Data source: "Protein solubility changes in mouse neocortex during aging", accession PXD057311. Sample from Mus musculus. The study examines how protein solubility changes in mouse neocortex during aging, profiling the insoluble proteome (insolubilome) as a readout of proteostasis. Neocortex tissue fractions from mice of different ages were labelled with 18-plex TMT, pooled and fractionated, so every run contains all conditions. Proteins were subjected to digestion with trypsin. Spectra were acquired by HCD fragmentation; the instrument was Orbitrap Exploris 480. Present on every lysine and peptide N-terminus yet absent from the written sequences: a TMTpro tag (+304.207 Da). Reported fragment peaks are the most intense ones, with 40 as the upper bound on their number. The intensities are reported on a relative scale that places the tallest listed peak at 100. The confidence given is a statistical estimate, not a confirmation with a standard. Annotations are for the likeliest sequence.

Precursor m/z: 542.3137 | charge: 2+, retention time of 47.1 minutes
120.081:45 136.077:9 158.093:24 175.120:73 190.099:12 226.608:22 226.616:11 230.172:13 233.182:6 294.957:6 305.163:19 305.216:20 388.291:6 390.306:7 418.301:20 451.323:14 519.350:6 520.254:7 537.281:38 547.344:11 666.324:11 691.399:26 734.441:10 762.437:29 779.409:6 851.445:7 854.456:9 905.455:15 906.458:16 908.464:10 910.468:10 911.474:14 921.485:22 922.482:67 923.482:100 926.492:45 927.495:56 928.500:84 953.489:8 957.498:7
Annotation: y1+ 175.120, immonium F 120.081, y5+ 537.281, b5+ 762.437, b4+ 691.399, y1-NH3+ 158.093, intact tag 305.216, b1+ 418.301, y2-NH3+ 305.163, y6+ 666.324, b2+ 547.344, a5+ 734.441, y5-NH3+ 520.254, a1+ 390.306, a2+ 519.350
Possible peptides:
#1 IESGAFR 0.50
#2 LESGAFR 0.50
Measured neutral mass: 1082.613 Da